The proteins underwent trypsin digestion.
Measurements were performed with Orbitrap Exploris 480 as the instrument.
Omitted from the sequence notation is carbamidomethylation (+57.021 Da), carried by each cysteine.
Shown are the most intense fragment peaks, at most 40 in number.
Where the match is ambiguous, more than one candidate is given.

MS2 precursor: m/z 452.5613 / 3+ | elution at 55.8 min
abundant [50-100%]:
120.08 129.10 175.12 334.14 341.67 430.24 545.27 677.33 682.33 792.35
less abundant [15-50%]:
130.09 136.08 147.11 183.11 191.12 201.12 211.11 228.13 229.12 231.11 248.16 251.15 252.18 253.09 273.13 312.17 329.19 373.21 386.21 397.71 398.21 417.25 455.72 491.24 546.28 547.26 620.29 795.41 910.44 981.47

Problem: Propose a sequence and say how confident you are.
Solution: VQFADLHDTPGR (99%)

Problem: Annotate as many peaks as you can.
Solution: {"y6++": 341.67, "F immonium": 120.08, "y5": 545.27, "y4": 430.24, "y6": 682.33, "y1": 175.12, "FAD internal": 334.14, "y7++": 398.21, "y3": 329.19, "b2": 228.13, "DL-CO internal": 201.12, "y9++": 491.24, "b2-NH3": 211.11, "y11-NH3++": 620.29, "y8": 910.44, "LH internal": 251.15, "HD internal": 253.09, "y7": 795.41, "y5++": 273.13, "y9": 981.47, "y8++": 455.72, "y3-NH3": 312.17, "DL internal": 229.12}